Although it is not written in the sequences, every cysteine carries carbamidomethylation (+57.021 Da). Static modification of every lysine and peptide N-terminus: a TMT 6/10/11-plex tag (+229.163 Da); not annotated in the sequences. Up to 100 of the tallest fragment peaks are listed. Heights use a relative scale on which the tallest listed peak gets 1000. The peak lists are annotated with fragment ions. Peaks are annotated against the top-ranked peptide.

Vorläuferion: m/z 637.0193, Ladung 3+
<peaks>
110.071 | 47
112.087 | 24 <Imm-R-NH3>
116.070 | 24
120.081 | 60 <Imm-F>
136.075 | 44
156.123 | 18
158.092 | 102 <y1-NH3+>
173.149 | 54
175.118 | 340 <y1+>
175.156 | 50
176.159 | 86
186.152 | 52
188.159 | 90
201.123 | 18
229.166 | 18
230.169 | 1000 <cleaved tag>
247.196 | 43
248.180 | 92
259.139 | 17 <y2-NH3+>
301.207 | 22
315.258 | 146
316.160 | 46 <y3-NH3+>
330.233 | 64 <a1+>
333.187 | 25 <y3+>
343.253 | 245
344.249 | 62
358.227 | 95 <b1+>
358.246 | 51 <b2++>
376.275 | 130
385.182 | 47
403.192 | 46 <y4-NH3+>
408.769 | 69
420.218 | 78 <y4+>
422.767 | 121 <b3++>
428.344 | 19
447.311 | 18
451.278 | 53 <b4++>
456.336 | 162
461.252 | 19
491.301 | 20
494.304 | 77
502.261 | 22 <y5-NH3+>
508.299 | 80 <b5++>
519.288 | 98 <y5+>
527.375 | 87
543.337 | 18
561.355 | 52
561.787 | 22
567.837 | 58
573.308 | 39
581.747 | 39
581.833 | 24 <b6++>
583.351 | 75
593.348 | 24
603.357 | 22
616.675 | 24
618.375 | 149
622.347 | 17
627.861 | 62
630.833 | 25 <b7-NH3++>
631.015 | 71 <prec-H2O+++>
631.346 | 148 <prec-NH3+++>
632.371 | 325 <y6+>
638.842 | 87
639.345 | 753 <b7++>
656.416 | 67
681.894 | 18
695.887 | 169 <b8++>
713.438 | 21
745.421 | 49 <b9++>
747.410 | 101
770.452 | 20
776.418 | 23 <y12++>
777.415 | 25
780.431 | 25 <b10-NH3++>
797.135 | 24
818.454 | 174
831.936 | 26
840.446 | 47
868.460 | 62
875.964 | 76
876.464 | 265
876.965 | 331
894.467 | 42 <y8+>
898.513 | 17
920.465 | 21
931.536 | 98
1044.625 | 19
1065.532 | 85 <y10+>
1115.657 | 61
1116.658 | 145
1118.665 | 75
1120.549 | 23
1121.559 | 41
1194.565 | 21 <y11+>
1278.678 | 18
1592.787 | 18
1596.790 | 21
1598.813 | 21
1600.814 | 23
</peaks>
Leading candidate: QKEGNFDIVSGTR, probability 99%
Calculated mass: 1908.0471 Da
Precursor mass error: -5.8 ppm
Share of listed intensity explained: 49%
Backbone bonds with an ion: 11 of 12
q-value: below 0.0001
From protein: Dolichol-phosphate mannosyltransferase subunit 1 (Dpm1, O70152)
Residues: 135-147
Protein's organism: Mus musculus
Measured neutral mass: 1908.036 Da

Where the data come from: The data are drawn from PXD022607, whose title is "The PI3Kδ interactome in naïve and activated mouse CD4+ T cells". Sampled organism(s): Mus musculus. Experimental condition: material: CD4+ T cell blasts; extract: streptavidin affinity purification; mixed: p110δ-AviTag vs control pull-down, unstimulated vs TCR-stimulated. Peptides were generated by digestion with trypsin. How were the spectra acquired? On Q Exactive Plus, using HCD.